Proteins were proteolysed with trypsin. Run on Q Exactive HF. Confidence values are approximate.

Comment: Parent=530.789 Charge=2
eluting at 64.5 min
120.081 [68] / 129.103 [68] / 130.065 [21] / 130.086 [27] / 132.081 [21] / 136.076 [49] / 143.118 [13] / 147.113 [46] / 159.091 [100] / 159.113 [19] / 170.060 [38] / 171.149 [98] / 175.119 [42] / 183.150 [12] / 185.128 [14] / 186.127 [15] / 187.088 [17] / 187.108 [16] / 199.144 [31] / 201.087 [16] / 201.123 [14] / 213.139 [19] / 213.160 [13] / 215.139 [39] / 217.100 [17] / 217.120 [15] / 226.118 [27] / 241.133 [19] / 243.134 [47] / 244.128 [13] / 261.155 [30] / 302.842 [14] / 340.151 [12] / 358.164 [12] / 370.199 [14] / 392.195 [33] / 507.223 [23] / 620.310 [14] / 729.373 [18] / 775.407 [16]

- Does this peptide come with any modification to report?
  None.

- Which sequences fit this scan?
  VVLEIDMNK
Assignment confidence: 0.99

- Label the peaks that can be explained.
  y1-H2O+: 129.103
y1-NH3+: 130.086
y1+: 147.113
a2+: 171.149
b2+: 199.144
y2-NH3+: 244.128
y2+: 261.155
y3+: 392.195
y4+: 507.223
y5+: 620.310

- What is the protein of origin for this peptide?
  Probable zinc-binding dehydrogenase (PMI1208, B4ETT8, Proteus mirabilis), residues 330 to 338.

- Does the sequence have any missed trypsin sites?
  No missed cleavages.

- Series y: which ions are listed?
  y1, y2, y3, y4 and y5.